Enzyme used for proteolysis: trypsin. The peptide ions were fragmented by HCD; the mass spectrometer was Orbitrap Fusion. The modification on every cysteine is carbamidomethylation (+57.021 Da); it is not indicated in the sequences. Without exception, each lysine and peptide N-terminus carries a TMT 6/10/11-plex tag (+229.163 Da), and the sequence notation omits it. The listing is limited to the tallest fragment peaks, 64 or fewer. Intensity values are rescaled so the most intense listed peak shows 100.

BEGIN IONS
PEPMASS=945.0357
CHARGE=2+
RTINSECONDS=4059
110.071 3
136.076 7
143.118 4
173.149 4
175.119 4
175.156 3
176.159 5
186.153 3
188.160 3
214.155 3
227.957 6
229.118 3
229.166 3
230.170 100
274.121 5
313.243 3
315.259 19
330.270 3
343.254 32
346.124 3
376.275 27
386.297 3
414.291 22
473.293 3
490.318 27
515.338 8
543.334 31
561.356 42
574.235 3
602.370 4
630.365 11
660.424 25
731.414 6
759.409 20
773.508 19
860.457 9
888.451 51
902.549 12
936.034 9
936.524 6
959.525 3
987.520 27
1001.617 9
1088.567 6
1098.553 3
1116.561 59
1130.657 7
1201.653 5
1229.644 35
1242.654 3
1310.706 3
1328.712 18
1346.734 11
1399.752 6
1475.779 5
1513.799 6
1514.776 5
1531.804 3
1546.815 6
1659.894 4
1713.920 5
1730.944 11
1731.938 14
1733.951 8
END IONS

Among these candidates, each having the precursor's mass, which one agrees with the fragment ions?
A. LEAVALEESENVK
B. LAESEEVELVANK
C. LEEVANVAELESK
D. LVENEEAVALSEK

B, which is LAESEEVELVANK. Matched b and y fragment ions: 6 for A, 23 for B, 4 for C and 4 for D.

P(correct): 99%
Annotation: 230.170 = whole tag | 1116.561 = b8 | 888.451 = b6 | 561.356 = y3 | 1229.644 = b9 | 343.254 = b1 | 543.334 = b3 | 490.318 = y2 | 376.275 = y1 | 987.520 = b7 | 660.424 = y4 | 414.291 = b2 | 759.409 = b5 | 773.508 = y5 | 315.259 = a1 | 1328.712 = b10 | 902.549 = y6 | 630.365 = b4 | 1346.734 = y10 | 1001.617 = y7 | 860.457 = a6 | 936.034 = precursor-H2O++ | 515.338 = a3 | 1130.657 = y8 | 731.414 = a5 | 1546.815 = y12 | 1513.799 = b12 | 1399.752 = b11 | 936.524 = precursor-NH3++ | 1088.567 = a8 | 1201.653 = a9 | 1475.779 = y11 | 602.370 = a4 | 959.525 = a7 | 1098.553 = b8-H2O | 473.293 = y2-NH3 | 346.124 = internal-ESE | 1310.706 = b10-H2O | 229.118 = internal-EV | 386.297 = a2